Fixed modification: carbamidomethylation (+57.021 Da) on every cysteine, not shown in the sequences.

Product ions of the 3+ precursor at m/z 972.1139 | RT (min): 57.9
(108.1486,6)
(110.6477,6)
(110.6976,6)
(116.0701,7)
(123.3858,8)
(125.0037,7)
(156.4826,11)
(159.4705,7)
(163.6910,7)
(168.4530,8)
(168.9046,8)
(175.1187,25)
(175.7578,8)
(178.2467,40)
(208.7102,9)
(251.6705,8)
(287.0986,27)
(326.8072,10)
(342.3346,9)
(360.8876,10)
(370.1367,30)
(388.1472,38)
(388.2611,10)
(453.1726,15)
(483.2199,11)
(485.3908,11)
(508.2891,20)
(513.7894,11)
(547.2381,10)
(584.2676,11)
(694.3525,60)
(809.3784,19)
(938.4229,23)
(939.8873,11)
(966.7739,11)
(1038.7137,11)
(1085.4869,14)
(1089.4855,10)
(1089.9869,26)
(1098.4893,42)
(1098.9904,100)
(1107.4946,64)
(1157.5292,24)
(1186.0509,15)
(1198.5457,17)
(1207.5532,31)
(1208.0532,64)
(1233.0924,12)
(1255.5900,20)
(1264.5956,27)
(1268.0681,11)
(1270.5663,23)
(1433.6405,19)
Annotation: 175.1187: y1; 508.2891: y4; 694.3525: y6; 809.3784: y7; 938.4229: y8; 1085.4869: y9; 1157.5292: y20^2; 1208.0532: y21^2; 1264.5956: y22^2; 1098.9904: y19-18^2; 1255.5900: y22-18^2; 370.1367: b4-17; 483.2199: b5-17; 584.2676: b6-17
Potential peptides:
* NGNTITVPAGQYILYGEFEDGEYGIR + a potassium ion in place of a proton (+37.956 Da) (site open), possible, 40%
* other, possible, 60%

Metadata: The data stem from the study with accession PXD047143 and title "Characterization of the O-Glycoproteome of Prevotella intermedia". The origin of the sample is Prevotella intermedia ATCC 25611 = DSM 20706. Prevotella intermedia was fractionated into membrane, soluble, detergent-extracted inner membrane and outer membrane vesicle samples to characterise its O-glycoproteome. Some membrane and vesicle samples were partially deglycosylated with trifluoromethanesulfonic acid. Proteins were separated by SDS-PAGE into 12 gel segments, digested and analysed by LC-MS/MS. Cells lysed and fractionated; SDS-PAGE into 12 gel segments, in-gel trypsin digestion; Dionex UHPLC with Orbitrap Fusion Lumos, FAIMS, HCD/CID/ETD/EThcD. Sample conditions: strain: ATCC 25611. Proteins were cut into peptides with trypsin. The measurements were made on Orbitrap Fusion Lumos.